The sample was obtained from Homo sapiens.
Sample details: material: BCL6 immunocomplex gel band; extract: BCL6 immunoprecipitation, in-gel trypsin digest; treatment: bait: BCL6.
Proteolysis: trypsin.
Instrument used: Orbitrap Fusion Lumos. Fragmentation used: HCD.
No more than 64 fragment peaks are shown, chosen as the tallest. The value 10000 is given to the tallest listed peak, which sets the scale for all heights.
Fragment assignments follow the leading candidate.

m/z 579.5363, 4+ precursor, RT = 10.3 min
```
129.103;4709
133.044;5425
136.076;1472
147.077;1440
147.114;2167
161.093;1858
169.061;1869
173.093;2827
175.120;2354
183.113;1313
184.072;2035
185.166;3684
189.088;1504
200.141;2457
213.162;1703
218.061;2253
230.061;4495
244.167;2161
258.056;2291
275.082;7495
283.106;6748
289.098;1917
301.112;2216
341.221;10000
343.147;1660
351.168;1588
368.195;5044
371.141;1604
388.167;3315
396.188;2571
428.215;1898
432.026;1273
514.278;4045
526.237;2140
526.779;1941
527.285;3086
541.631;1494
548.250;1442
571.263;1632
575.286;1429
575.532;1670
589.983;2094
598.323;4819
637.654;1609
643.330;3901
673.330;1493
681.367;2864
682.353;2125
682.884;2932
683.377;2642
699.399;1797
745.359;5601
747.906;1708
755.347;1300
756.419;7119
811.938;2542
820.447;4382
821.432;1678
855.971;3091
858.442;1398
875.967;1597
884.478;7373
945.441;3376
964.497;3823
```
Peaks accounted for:
175.12  y1 +R
514.28  y4 +THT
699.40  y5 +K(+57.02)
682.88  y11²⁺
756.42  y12²⁺ +F
820.45  y13²⁺ +Q
855.97  y14²⁺ +A
884.48  y15²⁺ +G
589.98  y15³⁺
964.50  y16²⁺ +C(+57.02)
643.33  y16³⁺
275.08  b2 +C(+57.02)N
388.17  b3 +I
747.91  y12-NH3²⁺
811.94  y13-NH3²⁺
875.97  y15-NH3²⁺
258.06  b2-NH3
371.14  b3-NH3
133.04  a1
575.29  p-NH3⁴⁺
218.06  C(+57.02)G internal
289.10  C(+57.02)GA internal
575.53  p-NH3⁴⁺+i
Ranked matches:
1. C(+57.02)NIC(+57.02)GAQFNRPANLK(+57.02)THTR, probability 85%
PTMs: carbamidomethylation on C1, carbamidomethylation on C4 and carbamidomethylation on K15
Precursor error: -0.4 ppm
Explained intensity: 41%
Protein's organism: Homo sapiens
Observed mass: 2314.116 Da